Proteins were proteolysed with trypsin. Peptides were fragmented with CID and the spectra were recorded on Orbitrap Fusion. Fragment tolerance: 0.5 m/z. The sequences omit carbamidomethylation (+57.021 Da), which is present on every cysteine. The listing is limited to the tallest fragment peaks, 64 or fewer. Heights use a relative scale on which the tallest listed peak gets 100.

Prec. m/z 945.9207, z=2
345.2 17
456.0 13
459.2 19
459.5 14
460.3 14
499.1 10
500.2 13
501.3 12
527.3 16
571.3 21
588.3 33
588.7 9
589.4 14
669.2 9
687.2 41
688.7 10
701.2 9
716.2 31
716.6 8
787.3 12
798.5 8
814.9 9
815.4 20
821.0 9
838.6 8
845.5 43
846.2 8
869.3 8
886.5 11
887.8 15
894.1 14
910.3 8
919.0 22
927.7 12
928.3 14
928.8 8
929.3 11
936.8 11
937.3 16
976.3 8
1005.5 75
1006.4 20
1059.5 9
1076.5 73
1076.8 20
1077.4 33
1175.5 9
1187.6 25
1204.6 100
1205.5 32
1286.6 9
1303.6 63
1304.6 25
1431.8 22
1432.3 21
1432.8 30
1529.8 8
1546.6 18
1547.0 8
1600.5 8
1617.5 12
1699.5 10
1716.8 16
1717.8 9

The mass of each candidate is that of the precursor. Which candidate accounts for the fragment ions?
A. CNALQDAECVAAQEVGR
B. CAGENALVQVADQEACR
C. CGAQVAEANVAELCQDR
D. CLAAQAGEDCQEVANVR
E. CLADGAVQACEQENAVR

The answer is E.

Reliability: 99%
Fragment assignments:
y3 or b3 345.2
y4 459.2
b5-H2O 499.1
y5-NH3 or b6-NH3 571.3
b6 or y5 588.3
b7-H2O 669.2
b7 687.2
y6 or y13^2 716.2
b8-NH3 798.5
b8 815.4
y7 845.5
b9-NH3 869.3
b9 886.5
precursor-H2O^2 937.3
y8 1005.5
y8 isotope 1006.4
y9-NH3 1059.5
y9 1076.5
b11 1175.5
y10-NH3 1187.6
y10 1204.6
y10 isotope 1205.5
b12-NH3 or y11-NH3 1286.6
y11 1303.6
y11 isotope 1304.6
y13 1431.8
b13 1432.8
y14-NH3 or b14-NH3 1529.8
b14 or y14 1546.6
b15-NH3 1600.5
b15 or y15 1617.5
b16 1716.8
b16 isotope 1717.8